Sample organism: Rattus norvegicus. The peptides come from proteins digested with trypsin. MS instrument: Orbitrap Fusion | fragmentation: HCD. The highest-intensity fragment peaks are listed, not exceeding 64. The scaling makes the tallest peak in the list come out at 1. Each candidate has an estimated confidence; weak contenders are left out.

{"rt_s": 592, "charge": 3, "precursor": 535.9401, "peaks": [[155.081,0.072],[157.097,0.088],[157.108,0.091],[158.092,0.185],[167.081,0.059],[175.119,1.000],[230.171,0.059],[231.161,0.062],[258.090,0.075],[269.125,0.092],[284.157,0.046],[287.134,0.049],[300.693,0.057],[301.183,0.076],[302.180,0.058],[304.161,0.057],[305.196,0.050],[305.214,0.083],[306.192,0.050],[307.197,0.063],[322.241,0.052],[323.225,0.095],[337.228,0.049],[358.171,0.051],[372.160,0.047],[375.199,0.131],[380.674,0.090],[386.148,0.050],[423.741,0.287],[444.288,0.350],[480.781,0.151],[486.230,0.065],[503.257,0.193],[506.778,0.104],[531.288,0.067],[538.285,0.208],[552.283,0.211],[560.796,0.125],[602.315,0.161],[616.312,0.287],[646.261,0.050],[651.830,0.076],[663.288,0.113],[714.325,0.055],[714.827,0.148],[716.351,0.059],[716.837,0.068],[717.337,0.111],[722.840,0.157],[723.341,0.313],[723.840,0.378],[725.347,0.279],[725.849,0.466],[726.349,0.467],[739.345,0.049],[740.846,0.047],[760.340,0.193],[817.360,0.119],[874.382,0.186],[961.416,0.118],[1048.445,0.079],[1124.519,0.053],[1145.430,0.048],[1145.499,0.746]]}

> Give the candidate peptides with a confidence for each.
{"(tmtpro)-RPSSGGPC(cam)QAER": "high"}

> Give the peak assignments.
[(175.12, "y1"), (304.16, "y2"), (375.20, "y3"), (503.26, "y4"), (663.29, "y5"), (760.34, "y6"), (380.67, "y6++"), (817.36, "y7"), (874.38, "y8"), (961.42, "y9"), (1048.45, "y10"), (1145.50, "y11"), (231.16, "b1++"), (423.74, "b6++"), (552.28, "b8++"), (616.31, "b9++"), (651.83, "b10++"), (716.35, "b11++"), (157.11, "y1-H2O"), (158.09, "y1-NH3"), (287.13, "y2-NH3"), (358.17, "y3-NH3"), (486.23, "y4-NH3"), (646.26, "y5-NH3"), (372.16, "y6-NH3++"), (155.08, "internal GP"), (258.09, "internal PC(cam)"), (386.15, "internal PC(cam)Q"), (305.21, "whole tag")]

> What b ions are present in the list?
b1, b6, b8, b9, b10 and b11.

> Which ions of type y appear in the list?
y1, y2, y3, y4, y5, y6, y7, y8, y9, y10 and y11.

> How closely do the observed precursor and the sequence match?
Compared with the calculated m/z (535.9411), the error amounts to -1.8 ppm.

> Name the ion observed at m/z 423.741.
m/z 423.741 is due to b6++, that is, the first 6 residues (RPSSGG), charge 2+.